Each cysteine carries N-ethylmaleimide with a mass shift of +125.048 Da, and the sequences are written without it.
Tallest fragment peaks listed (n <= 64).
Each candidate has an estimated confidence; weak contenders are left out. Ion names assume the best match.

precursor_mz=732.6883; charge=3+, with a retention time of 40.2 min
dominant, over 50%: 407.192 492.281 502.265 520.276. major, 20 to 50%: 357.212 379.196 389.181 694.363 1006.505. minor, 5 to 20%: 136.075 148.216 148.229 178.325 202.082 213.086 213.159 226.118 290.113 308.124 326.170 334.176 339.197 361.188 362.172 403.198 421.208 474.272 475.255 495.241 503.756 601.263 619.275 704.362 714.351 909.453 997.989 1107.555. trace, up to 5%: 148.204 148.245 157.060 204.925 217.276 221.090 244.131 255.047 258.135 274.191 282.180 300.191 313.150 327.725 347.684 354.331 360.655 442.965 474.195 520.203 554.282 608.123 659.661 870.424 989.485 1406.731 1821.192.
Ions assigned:
202.082  b2
347.684  y6^2
403.198  y7-17^2
495.241  y9-17^2
503.756  y9^2
554.282  y10^2
694.363  y6
909.453  y8
989.485  y9-17
997.989  y19^2
1006.505  y9
1107.555  y10
Shortlist: {"SNPSDSSLSTITPSQPSTPHR": 0.90}
Modified residues: none | Formula: C90H146N28O36 | Calculated monoisotopic mass: 2195.0455 Da | Bond coverage: 5 of 20 | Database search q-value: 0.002 | Neutral mass: 2195.043 Da

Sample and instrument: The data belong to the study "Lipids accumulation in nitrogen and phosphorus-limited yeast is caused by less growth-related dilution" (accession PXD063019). The study's record names Yarrowia lipolytica and Rhodotorula toruloides. Sample conditions: strain: IFO0880; material: cells; method: label-free data-dependent acquisition, Orbitrap Fusion Lumos. Digested with trypsin. Spectra were acquired by HCD fragmentation.